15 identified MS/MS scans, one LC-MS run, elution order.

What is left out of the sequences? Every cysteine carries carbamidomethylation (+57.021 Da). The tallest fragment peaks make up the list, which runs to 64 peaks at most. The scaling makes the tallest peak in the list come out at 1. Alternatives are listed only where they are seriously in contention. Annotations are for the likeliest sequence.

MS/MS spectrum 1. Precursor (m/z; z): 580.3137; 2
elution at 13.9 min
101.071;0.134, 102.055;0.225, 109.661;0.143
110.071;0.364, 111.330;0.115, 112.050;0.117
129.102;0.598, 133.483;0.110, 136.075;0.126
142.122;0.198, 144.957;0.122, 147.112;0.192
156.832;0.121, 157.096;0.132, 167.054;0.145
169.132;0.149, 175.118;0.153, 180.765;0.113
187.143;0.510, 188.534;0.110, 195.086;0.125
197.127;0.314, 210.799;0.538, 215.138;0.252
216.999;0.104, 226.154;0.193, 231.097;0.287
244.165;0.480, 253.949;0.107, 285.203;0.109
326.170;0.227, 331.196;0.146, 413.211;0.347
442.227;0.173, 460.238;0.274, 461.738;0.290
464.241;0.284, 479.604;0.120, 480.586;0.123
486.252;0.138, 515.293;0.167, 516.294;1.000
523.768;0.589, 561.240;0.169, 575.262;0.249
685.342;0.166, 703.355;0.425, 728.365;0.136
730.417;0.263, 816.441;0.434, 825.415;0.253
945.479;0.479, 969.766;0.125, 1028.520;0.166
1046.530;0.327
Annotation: imm E = 102.055; y1-H2O = 129.102; y1 = 147.112; a2 = 187.143; b2-H2O = 197.127; b2 = 215.138; y2-H2O = 226.154; int TE = 231.097; y2 = 244.165; b3-H2O = 326.170; y3 = 331.196; y4-H2O = 442.227; y4 = 460.238; y8-H2O^2 = 464.241; int ELKD = 486.252; y9^2 = 523.768; y5 = 575.262; y6-H2O = 685.342; y6 = 703.355; y7 = 816.441; y8 = 945.479; y9-H2O = 1028.520; y9 = 1046.530
Matches: {"ITELKDESPK": "99%"}
PTMs: none; Monoisotopic mass: 1158.6132 Da; Error: -0.3 ppm; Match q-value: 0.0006; Precursor neutral mass: 1158.613 Da; Order not fixed by the main ion series: none

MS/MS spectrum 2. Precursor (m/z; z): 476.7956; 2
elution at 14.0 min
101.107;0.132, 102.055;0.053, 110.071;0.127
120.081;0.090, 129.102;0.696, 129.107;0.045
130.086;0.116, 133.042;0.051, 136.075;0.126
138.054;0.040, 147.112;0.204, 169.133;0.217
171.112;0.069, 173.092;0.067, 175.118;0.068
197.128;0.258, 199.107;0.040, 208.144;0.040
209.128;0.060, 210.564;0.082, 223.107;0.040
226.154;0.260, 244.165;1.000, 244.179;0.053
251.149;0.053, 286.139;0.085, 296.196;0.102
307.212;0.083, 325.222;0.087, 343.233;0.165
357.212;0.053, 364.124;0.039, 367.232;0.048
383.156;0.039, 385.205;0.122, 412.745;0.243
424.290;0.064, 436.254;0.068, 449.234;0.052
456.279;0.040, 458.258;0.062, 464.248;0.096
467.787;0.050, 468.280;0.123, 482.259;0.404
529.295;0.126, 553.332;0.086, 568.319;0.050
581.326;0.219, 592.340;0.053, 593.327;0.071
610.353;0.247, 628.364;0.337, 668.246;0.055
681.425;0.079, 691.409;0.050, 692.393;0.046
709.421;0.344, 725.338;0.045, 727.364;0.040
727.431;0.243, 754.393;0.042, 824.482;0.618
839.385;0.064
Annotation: a1 = 101.107; y1-H2O = 129.102; y1-NH3 = 130.086; y1 = 147.112; int PV-CO = 169.133; int VA = 171.112; int PV = 197.128; b2-H2O = 208.144; b2-NH3 = 209.128; b2 = 226.154; y2 = 244.165; int VAD = 286.139; int PVV = 296.196; b3-H2O = 307.212; b3 = 325.222; y3 = 343.233; int PVVA = 367.232; int VVAD = 385.205; y8^2 = 412.745; b4 = 424.290; y4 = 458.258; p-H2O^2 = 467.787; p-NH3^2 = 468.280; int PVVAD = 482.259; y5 = 529.295; int PVVADV = 581.326; b6-H2O = 592.340; b6-NH3 = 593.327; b6 = 610.353; y6 = 628.364; a7 = 681.425; b7-H2O = 691.409; b7-NH3 = 692.393; b7 = 709.421; y7 = 727.431; y8 = 824.482
Matches: {"KPVVADVPK": "99%"}
PTMs: none; Monoisotopic mass: 951.5753 Da; Error: +1.4 ppm; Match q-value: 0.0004; Precursor neutral mass: 951.577 Da; Order not fixed by the main ion series: none

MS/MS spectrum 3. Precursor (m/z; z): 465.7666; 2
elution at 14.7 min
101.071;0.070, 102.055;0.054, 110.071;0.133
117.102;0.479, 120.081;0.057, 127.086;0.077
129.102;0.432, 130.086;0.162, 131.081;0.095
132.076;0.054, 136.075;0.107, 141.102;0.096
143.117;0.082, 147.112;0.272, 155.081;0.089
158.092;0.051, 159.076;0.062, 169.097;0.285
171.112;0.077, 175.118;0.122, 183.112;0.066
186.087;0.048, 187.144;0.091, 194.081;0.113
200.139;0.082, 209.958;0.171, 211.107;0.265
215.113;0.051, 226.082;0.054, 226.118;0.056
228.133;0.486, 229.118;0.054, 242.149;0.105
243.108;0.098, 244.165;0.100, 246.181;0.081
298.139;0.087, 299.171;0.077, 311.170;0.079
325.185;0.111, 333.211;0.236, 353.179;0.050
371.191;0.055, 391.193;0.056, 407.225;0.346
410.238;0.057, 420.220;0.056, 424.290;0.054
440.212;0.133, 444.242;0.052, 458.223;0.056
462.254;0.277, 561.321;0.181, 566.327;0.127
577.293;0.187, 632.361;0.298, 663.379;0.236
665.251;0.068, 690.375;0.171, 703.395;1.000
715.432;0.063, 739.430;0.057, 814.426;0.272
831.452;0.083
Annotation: imm Q = 101.071; imm E = 102.055; y1-H2O = 129.102; y1-NH3 = 130.086; int AV-CO = 143.117; y1 = 147.112; int AV = 171.112; a2 = 200.139; b2-NH3 = 211.107; b2 = 228.133; int VE = 229.118; int AAV = 242.149; y2 = 246.181; b3 = 299.171; y3 = 333.211; b4-NH3 = 353.179; int AAVE = 371.191; y8-H2O^2 = 407.225; y4-H2O = 444.242; y4 = 462.254; y5 = 561.321; y6 = 632.361; y7 = 703.395; y8-NH3 = 814.426; y8 = 831.452
Matches: {"VQAAVESVK": "99%"}
PTMs: none; Monoisotopic mass: 929.5182 Da; Error: +0.5 ppm; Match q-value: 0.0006; Precursor neutral mass: 929.519 Da; Order not fixed by the main ion series: none

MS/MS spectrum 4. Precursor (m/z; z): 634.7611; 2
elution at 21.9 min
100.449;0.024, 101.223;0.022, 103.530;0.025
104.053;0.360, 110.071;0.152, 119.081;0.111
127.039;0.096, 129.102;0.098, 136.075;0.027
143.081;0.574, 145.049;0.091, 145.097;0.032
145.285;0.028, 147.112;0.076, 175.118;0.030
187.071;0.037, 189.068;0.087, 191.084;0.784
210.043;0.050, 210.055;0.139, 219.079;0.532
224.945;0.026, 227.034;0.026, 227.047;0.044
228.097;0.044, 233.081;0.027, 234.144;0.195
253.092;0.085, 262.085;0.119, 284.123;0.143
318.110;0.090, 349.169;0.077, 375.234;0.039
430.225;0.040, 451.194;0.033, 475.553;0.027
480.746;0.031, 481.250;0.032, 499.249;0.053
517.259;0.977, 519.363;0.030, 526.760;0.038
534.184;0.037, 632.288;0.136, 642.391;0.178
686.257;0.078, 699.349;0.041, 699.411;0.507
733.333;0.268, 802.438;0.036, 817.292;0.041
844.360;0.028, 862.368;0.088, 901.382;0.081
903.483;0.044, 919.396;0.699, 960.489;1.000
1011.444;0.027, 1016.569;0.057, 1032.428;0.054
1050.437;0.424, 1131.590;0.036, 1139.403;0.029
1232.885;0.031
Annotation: imm M = 104.053; y1-H2O = 129.102; y1 = 147.112; int GE = 187.071; int MG = 189.068; a2 = 191.084; b2 = 219.079; y2 = 234.144; int DPA = 284.123; int MGE = 318.110; y3 = 349.169; y9-H2O^2 = 451.194; y5-H2O = 499.249; y5 = 517.259; y6 = 632.288; y7 = 733.333; y8-H2O = 844.360; y8 = 862.368; y9-H2O = 901.382; y9 = 919.396; y10-H2O = 1032.428; y10 = 1050.437
Matches: {"SMMGETDPADSK": "99%"}
PTMs: none; Monoisotopic mass: 1267.5061 Da; Error: +1.3 ppm; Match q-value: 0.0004; Precursor neutral mass: 1267.508 Da; Order not fixed by the main ion series: S1-M2, P8-A9

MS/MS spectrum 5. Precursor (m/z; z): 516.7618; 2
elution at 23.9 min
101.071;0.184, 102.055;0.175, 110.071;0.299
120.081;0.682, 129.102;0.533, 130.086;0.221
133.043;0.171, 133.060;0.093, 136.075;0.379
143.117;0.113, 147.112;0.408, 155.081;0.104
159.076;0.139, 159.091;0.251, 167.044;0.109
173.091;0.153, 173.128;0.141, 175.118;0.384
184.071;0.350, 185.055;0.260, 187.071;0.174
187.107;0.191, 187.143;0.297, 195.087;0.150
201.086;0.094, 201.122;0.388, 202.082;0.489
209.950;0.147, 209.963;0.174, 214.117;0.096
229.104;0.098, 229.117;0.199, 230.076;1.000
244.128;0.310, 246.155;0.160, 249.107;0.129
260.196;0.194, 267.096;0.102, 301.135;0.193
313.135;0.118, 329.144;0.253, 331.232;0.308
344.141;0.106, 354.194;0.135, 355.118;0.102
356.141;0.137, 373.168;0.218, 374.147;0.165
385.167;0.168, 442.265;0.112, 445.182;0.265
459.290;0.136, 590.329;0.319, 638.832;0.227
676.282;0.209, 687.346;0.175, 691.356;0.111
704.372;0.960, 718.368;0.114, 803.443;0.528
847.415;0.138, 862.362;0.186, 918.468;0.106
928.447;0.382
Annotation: imm Q = 101.071; y1-H2O = 129.102; y1-NH3 = 130.086; y1 = 147.112; a2 = 202.082; b2 = 230.076; y2 = 260.196; b3 = 329.144; y3 = 331.232; int NMQ = 374.147; y4-NH3 = 442.265; int NMQA = 445.182; y4 = 459.290; y5 = 590.329; y6-NH3 = 687.346; y6 = 704.372; y7 = 803.443; y8 = 918.468
Matches: {"NDVNMQALK": "99%"}
PTMs: none; Monoisotopic mass: 1031.5070 Da; Error: +2.0 ppm; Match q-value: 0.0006; Precursor neutral mass: 1031.509 Da; Order not fixed by the main ion series: none

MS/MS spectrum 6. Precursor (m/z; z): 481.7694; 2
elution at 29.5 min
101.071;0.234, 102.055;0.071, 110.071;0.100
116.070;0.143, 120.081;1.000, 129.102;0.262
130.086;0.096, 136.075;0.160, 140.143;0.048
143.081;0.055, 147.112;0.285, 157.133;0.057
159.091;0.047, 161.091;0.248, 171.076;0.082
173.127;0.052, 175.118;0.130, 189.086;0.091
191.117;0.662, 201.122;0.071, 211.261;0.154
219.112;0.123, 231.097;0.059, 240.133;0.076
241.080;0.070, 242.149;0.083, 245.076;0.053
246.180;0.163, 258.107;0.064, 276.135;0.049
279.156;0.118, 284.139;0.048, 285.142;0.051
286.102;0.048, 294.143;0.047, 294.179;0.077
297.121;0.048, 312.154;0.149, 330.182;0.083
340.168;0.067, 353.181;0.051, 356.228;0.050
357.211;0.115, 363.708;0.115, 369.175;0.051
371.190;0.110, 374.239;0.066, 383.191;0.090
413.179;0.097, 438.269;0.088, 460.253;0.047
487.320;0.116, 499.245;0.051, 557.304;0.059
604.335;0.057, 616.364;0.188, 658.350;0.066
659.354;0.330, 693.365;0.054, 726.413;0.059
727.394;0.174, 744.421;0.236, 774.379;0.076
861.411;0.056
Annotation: imm Q = 101.071; imm E = 102.055; imm F = 120.081; y1-H2O = 129.102; y1-NH3 = 130.086; y1 = 147.112; a2 = 191.117; b2 = 219.112; int LQ = 242.149; y2 = 246.180; int QE = 258.107; int FQ = 276.135; int QEL-H2O = 353.181; y3-H2O = 356.228; y3-NH3 = 357.211; y6-H2O^2 = 363.708; int QEL = 371.190; y3 = 374.239; y4 = 487.320; y5 = 616.364; y6-H2O = 726.413; y6-NH3 = 727.394; y6 = 744.421
Matches: {"AFQELQVK": "99%"}
PTMs: none; Monoisotopic mass: 961.5233 Da; Error: +1.0 ppm; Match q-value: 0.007; Precursor neutral mass: 961.524 Da; Order not fixed by the main ion series: A1-F2

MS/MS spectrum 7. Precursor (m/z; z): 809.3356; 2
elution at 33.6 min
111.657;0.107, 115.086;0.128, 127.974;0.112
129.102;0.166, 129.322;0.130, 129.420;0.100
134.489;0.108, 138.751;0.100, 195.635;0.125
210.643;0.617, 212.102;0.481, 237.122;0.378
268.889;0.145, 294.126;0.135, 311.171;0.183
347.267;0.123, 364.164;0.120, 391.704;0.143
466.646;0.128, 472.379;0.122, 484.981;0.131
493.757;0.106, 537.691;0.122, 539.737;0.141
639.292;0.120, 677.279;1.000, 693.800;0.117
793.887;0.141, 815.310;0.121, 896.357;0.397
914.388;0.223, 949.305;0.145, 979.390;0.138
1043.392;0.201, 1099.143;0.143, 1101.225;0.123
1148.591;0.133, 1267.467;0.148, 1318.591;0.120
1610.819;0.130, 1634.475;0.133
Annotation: y1-H2O = 129.102; a2 = 237.122; int PNV = 311.171; y3 = 364.164; y12^2 = 677.279; y8 = 896.357; y9 = 1043.392
Matches: {"TYPNVM[Oxidation]SMENAGCK": "90%"}
PTMs: oxidation on M6; Monoisotopic mass: 1616.6633 Da; Error: -4.1 ppm; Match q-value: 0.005; Precursor neutral mass: 1616.657 Da; Order not fixed by the main ion series: T1-Y2, P3-V5, S7-A11, G12-K14

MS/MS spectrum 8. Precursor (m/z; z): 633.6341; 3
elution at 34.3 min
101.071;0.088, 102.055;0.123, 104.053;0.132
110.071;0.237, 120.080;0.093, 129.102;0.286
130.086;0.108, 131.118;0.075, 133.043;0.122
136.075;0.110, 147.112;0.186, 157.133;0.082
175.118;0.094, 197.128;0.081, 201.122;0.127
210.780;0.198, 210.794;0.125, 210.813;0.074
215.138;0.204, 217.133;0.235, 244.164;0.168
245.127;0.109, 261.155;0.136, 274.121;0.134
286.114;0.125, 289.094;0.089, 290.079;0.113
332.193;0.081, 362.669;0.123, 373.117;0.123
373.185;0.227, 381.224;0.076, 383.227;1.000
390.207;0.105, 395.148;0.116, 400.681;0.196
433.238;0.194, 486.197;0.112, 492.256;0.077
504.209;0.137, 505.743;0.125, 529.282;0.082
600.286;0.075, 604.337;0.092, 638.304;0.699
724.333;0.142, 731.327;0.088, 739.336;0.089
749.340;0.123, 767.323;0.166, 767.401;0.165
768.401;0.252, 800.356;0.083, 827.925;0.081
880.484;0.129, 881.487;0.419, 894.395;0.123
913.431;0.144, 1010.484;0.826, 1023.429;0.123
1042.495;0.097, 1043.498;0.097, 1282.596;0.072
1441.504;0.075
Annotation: imm Q = 101.071; imm E = 102.055; imm H = 110.071; imm F = 120.080; y1-H2O = 129.102; y1-NH3 = 130.086; imm C(cam) = 133.043; y1 = 147.112; y2 = 244.164; b2 = 274.121; int PFQ = 373.185; y3 = 381.224; int PCH = 395.148; b4-H2O = 486.197; b4 = 504.209; y8^2 = 505.743; y5 = 638.304; y6-NH3 = 749.340; int PFQPCH = 767.323; b7-H2O = 800.356; y7 = 913.431; y8 = 1010.484; y11 = 1282.596
Matches: {"ICETINSAPFQPCHPK": "99%"}
PTMs: only the fixed ones; Monoisotopic mass: 1897.8815 Da; Error: -0.5 ppm; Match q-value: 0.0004; Precursor neutral mass: 1897.880 Da; Order not fixed by the main ion series: I1-C2, E3-T4, N6-A8, F10-Q11, P12-C13
Further peaks fit a co-eluting peptide: GNNVLYISTQR, charge 2, m/z 632.84; its peaks: y1 = 175.118; b3 = 286.114; y5 = 604.337; y6 = 767.401; y7 = 880.484

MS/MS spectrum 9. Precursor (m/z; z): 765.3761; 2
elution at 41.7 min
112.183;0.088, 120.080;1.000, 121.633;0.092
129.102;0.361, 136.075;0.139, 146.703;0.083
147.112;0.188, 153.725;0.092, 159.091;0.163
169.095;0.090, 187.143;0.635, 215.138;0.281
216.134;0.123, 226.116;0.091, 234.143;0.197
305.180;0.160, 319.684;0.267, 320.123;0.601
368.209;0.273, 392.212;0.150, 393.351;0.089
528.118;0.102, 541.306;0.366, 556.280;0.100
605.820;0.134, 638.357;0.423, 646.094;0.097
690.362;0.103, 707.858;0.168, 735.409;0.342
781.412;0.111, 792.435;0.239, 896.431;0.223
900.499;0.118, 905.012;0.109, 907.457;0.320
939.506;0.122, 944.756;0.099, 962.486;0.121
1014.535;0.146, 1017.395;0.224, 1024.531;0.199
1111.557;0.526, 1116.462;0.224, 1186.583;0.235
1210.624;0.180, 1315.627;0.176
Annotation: imm F = 120.080; y1-H2O = 129.102; y1 = 147.112; y2-H2O = 216.134; y2 = 234.143; y3 = 305.180; b3 = 320.123; y4 = 392.212; y10^2 = 556.280; y11^2 = 605.820; y13^2 = 707.858; y7 = 781.412; y8 = 896.431; y9 = 1024.531; y10 = 1111.557; y11 = 1210.624
Matches: {"DGFVSKDEFLSASK": "99%"}
PTMs: none; Monoisotopic mass: 1528.7409 Da; Error: -2.2 ppm; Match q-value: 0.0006; Precursor neutral mass: 1528.738 Da; Order not fixed by the main ion series: G2-F3, E8-L10

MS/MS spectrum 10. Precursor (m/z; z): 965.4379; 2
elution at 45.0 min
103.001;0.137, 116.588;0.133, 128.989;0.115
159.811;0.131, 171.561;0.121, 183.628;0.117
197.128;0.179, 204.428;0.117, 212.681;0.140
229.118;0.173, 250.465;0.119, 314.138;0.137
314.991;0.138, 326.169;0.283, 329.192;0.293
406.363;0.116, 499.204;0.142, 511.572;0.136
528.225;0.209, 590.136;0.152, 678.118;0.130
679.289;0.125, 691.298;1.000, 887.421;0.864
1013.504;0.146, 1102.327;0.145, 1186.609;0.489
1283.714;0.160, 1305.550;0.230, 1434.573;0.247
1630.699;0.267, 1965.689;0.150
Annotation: b2 = 229.118; int PVE = 326.169; int PVESD = 528.225; y5 = 691.298; y7 = 887.421; y11 = 1305.550; y12 = 1434.573; y14 = 1630.699
Matches: {"DIAPVESDSEPVPMQCR": "90%"}
PTMs: only the fixed ones; Monoisotopic mass: 1928.8608 Da; Error: +0.2 ppm; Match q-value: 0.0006; Precursor neutral mass: 1928.861 Da; Order not fixed by the main ion series: D1-I2, P4-V5, S7-E10, P11-V12, P13-R17

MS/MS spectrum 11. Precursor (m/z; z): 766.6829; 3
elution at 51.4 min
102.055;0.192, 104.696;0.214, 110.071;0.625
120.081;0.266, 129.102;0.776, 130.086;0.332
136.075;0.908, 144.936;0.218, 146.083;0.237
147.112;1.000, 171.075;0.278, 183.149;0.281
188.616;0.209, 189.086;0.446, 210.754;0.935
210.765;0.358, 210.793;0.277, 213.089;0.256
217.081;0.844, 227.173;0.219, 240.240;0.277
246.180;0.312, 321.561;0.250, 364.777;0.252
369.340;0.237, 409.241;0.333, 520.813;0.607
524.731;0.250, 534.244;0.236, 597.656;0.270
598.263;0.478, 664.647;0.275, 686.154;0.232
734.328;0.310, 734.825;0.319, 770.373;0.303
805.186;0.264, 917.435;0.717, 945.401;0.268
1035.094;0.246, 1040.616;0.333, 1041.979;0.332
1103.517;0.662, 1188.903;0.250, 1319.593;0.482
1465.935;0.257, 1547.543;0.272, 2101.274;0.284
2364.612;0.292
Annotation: imm E = 102.055; imm H = 110.071; imm F = 120.081; y1-H2O = 129.102; y1-NH3 = 130.086; imm Y = 136.075; y1 = 147.112; a2 = 189.086; b2 = 217.081; y2 = 246.180; y3 = 409.241; b10-H2O^2 = 524.731; b11^2 = 598.263; y6 = 770.373; y7 = 917.435; b16^2 = 945.401; y8 = 1103.517; y10 = 1319.593
Matches: {"TDGDDKPIHSEWFTMEYVK": "90%"}
PTMs: none; Monoisotopic mass: 2297.0310 Da; Error: -1.8 ppm; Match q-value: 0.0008; Precursor neutral mass: 2297.027 Da; Order not fixed by the main ion series: T1-D2, G3-H9, S10-E11, T14-E16

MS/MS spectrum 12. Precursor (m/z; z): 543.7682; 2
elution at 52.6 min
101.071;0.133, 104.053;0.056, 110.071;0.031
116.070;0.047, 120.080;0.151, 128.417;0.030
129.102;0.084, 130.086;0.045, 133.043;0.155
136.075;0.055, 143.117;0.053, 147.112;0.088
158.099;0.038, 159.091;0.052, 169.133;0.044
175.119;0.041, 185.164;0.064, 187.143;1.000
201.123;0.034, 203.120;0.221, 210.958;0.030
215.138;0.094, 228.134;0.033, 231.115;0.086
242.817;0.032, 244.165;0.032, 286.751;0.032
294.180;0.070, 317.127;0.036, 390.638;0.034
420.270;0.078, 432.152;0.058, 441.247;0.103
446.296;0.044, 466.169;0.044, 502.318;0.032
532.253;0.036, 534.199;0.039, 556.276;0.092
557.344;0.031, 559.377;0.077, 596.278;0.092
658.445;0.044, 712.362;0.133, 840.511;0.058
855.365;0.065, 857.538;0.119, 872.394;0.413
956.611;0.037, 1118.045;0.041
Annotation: imm F = 120.080; y1-H2O = 129.102; y1-NH3 = 130.086; imm C(cam) = 133.043; y1 = 147.112; a2 = 187.143; b2 = 215.138; y2 = 294.180; int CGV = 317.127; int CGVD = 432.152; y3 = 441.247; y4 = 556.276; y6 = 712.362; y7-NH3 = 855.365; y7 = 872.394
Matches: {"TICGVDFFK": "99%"}
PTMs: only the fixed ones; Monoisotopic mass: 1085.5216 Da; Error: +0.3 ppm; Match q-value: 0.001; Precursor neutral mass: 1085.522 Da; Order not fixed by the main ion series: T1-I2, G4-V5
Further peaks fit a co-eluting peptide: MVQAVLSLVK, charge 2, m/z 544.33; its peaks: b2 = 231.115; y4 = 446.296; y5 = 559.377; y6 = 658.445; y8 = 857.538; y9 = 956.611

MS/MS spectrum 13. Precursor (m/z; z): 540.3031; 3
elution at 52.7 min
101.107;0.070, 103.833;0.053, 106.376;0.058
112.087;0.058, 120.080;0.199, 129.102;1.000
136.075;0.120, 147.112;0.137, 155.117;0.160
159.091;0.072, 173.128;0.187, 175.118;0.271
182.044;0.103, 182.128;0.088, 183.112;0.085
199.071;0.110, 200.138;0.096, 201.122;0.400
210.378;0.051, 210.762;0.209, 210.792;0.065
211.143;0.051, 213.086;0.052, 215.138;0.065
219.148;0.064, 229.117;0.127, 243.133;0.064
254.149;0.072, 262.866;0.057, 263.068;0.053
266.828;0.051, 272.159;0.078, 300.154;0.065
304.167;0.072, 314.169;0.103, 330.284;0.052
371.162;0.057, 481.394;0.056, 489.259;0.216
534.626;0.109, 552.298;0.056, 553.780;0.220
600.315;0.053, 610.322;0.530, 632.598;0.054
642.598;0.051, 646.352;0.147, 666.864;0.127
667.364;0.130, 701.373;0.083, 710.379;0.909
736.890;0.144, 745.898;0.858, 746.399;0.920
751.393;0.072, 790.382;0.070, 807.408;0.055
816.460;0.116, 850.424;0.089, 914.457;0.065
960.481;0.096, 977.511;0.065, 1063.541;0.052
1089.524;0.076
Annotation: a1 = 101.107; imm R-NH3 = 112.087; imm F = 120.080; int SI-CO = 173.128; y1 = 175.118; b2-H2O = 182.128; b2-NH3 = 183.112; b2 = 200.138; int SI = 201.122; int LE-CO = 215.138; int LE = 243.133; int ASI-H2O = 254.149; int ASI = 272.159; int LEG = 300.154; y4^2 = 304.167; int LAE = 314.169; y8^2 = 489.259; p-NH3^3 = 534.626; y9^2 = 553.780; y10^2 = 610.322; y11^2 = 666.864; y11^2 13C = 667.364; y12-H2O^2 = 701.373; y12^2 = 710.379; y13-H2O^2 = 736.890; y13^2 = 745.898; y13^2 13C = 746.399; y6-NH3 = 790.382; y6 = 807.408; y8-NH3 = 960.481; y8 = 977.511; y9-NH3 = 1089.524
Matches: {"KASILEGLAEEFRR": "99%"}
PTMs: none; Monoisotopic mass: 1617.8839 Da; Error: +2.2 ppm; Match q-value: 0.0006; Precursor neutral mass: 1617.887 Da; Order not fixed by the main ion series: G7-L8, A9-E10, E11-R13

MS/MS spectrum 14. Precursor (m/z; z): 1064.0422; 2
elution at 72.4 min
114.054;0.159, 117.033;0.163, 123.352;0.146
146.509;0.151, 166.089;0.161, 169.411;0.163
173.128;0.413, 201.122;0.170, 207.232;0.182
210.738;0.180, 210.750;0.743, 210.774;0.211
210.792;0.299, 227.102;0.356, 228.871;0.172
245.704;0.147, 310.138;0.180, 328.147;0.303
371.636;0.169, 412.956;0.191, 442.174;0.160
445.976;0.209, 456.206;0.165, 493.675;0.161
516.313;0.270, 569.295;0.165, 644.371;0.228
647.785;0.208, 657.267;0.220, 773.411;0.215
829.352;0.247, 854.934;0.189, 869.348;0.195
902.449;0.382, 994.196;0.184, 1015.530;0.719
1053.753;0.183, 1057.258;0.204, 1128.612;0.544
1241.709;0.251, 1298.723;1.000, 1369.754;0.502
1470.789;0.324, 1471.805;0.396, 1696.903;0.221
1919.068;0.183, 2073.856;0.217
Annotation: a2 = 173.128; b2 = 201.122; int PE = 227.102; int PET-H2O = 310.138; int PET = 328.147; int PETAG = 456.206; y5 = 516.313; y6 = 644.371; b6 = 657.267; y7 = 773.411; b8 = 829.352; y8 = 902.449; y9 = 1015.530; y10 = 1128.612; y11 = 1241.709; y12 = 1298.723; y13 = 1369.754; y14 = 1470.789; y16 = 1696.903
Matches: {"SLDDPETAGLILEEQANALK": "99%"}
PTMs: none; Monoisotopic mass: 2126.0743 Da; Error: -2.1 ppm; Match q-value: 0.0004; Precursor neutral mass: 2126.070 Da; Order not fixed by the main ion series: S1-L2, P5-E6, A16-K20

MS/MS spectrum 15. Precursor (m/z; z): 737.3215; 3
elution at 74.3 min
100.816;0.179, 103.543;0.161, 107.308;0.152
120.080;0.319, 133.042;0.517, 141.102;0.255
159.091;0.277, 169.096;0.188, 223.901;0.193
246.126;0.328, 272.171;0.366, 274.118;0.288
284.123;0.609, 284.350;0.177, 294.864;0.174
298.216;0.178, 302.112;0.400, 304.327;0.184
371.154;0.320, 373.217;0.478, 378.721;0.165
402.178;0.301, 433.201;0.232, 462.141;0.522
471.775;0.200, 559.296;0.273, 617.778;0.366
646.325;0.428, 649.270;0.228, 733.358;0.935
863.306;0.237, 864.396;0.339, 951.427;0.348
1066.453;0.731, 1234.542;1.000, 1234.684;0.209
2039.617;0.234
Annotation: imm C(cam) = 133.042; int PA-CO = 141.102; imm W = 159.091; int PA = 169.096; y2 = 272.171; a2 = 274.118; int PAD = 284.123; b2 = 302.112; int PADS = 371.154; y3 = 373.217; int CLQ = 402.178; b3 = 462.141; y4 = 559.296; y11^2 = 617.778; y5 = 646.325; y6 = 733.358; b6 = 863.306; y7 = 864.396; y8 = 951.427; y9 = 1066.453; y11 = 1234.542
Matches: {"DWCLQCLPADSMSSWTPR": "99%"}
PTMs: only the fixed ones; Monoisotopic mass: 2208.9391 Da; Error: +1.6 ppm; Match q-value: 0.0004; Precursor neutral mass: 2208.943 Da; Order not fixed by the main ion series: D1-W2, L4-C6, P8-A9, P17-R18

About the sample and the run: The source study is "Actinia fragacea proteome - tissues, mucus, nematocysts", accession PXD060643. The sample was taken from Actinia fragacea. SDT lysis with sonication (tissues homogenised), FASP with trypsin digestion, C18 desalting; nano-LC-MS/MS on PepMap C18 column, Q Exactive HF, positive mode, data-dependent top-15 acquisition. The sample: extract: SDT buffer protein extract, trypsin digest. The digesting enzyme was trypsin. The measurements were made on Q Exactive HF.